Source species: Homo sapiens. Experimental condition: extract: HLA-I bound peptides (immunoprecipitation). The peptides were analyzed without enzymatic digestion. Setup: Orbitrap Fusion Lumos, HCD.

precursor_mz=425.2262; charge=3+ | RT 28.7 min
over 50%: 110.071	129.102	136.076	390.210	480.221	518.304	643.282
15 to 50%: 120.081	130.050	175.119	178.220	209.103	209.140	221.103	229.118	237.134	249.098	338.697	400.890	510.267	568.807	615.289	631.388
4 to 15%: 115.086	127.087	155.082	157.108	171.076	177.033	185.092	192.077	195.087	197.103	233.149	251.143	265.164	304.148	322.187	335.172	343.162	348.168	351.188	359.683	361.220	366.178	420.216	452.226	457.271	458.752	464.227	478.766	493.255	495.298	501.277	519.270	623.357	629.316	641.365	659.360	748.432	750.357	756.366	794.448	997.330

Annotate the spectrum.
mz,ion
175.119,y1 +R
390.210,y3 +TN
518.304,y4 +K
631.388,y5 +L
794.448,y6 +Y
519.270,y8²⁺ +EN
568.807,y9²⁺ +V
237.134,b2 +HV
366.178,b3 +E
480.221,b4 +N
643.282,b5 +Y
756.366,b6 +L
493.255,b8²⁺ +KT
157.108,y1-H2O
501.277,y4-NH3
251.143,y4-NH3²⁺
510.267,y8-H2O²⁺
348.168,b3-H2O
209.140,a2
452.226,a4
615.289,a5
229.118,internal VE
343.162,internal VEN
110.071,imm H
136.076,imm Y

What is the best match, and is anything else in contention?
HVENYLKTNR - firm, 99%